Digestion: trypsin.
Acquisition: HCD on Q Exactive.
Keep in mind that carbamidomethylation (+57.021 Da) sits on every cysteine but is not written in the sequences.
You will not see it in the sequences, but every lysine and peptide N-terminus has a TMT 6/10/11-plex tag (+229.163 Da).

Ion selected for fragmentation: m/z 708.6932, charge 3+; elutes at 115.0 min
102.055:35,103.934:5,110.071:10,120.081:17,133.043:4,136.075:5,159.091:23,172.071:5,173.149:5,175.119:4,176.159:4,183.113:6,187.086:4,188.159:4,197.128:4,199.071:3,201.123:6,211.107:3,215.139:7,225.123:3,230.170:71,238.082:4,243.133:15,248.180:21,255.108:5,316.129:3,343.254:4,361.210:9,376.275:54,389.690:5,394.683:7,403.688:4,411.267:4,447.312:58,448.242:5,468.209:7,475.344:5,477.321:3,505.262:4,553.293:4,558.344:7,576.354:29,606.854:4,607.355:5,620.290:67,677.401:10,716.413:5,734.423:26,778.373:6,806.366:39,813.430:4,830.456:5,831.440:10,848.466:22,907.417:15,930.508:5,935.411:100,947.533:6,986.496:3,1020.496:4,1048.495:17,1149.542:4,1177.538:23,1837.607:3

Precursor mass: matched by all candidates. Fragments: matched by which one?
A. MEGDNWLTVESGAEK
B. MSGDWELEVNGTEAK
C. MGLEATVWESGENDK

B
Compare the matched b and y ions: 3 for A, 15 for B and 2 for C.

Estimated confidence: 99%
What each peak is: 102.06 immonium E, 159.09 immonium W, 172.07 NG internal, 215.14 EL-CO internal, 225.12 EL-H2O internal, 230.17 whole tag, 243.13 EL internal, 316.13 WE internal, 361.21 b1+, 376.28 y1+, 447.31 y2+, 448.24 b2+, 505.26 b3+, 558.34 y3-H2O+, 576.35 y3+, 620.29 b4+, 677.40 y4+, 716.41 y5-H2O+, 734.42 y5+, 778.37 a5+, 806.37 b5+, 830.46 y6-H2O+, 831.44 y6-NH3+, 848.47 y6+, 907.42 a6+, 930.51 y7-NH3+, 935.41 b6+, 947.53 y7+, 1020.50 a7+, 1048.50 b7+, 1149.54 a8+, 1177.54 b8+